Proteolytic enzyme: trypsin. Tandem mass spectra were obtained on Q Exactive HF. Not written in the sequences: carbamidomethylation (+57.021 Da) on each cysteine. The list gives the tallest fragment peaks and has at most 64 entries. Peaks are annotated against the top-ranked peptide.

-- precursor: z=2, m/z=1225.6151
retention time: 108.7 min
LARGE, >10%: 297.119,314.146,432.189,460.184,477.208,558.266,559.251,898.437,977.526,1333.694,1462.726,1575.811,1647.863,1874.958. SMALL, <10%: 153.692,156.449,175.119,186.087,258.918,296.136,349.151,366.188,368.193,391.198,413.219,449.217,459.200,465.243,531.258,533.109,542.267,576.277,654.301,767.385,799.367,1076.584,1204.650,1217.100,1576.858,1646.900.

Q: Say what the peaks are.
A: 1874.958 y16, 977.526 y8, 297.119 b3-NH3, 314.146 b3, 1462.726 y12, 460.184 b4-NH3, 1333.694 y11, 477.208 b4, 1575.811 y13, 558.266 b5-H2O, 559.251 b5-NH3, 349.151 internal-GQY, 1204.650 y10, 1217.100 p-NH3++, 576.277 b5, 654.301 y5, 1076.584 y9, 296.136 b3-H2O, 459.200 b4-H2O, 413.219 internal-PMAI, 186.087 b2, 767.385 y6, 449.217 a4, 391.198 internal-QYV, 175.119 y1, 542.267 internal-PMAIE

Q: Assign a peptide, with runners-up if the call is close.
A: QGQYVPMAIEEQVPIIYCGVR
Conf.: confident